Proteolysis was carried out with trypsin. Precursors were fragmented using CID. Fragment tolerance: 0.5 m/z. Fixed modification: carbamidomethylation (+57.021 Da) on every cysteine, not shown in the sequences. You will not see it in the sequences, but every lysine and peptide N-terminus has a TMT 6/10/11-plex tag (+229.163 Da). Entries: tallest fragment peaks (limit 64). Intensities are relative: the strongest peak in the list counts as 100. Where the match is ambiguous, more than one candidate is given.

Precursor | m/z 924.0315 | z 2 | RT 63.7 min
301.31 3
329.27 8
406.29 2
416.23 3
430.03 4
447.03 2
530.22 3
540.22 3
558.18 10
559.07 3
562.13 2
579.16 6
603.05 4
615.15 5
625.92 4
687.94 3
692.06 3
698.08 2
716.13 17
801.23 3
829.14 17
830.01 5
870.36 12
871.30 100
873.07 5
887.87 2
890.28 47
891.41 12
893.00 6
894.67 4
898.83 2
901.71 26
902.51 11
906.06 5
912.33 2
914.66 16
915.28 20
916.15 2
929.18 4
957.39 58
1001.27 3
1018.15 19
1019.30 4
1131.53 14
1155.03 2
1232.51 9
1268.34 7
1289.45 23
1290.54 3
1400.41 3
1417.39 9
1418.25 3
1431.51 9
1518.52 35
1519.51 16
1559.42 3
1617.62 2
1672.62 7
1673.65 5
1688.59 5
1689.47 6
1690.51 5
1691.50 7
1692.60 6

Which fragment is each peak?
416.23: y3 +QIR, 579.16: y4 +Y, 692.06: y5 +L, 890.28: y7 +PT, 1018.15: y8 +Q, 1131.53: y9 +L, 1232.51: y10 +T, 1289.45: y11 +G, 1417.39: y12 +Q, 1518.52: y13 +T, 329.27: b1 +V, 430.03: b2 +T, 558.18: b3 +Q, 615.15: b4 +G, 716.13: b5 +T, 829.14: b6 +L, 957.39: b7 +Q, 1268.34: b10 +PTL, 1431.51: b11 +Y, 1559.42: b12 +Q, 1672.62: b13 +I, 562.13: y4-NH3, 873.07: y7-NH3, 1001.27: y8-NH3, 1400.41: y12-NH3, 540.22: b3-H2O, 698.08: b5-H2O, 530.22: a3, 801.23: a6, 914.66: prec-H2O 2+, 559.07: b3 13C, 830.01: b6 13C, 891.41: y7 13C, 1019.30: y8 13C, 1290.54: y11 13C, 1418.25: y12 13C, 1519.51: y13 13C, 1673.65: b13 13C

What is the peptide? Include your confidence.
VTQGTLQPTLYQIR
Probability correct: 99%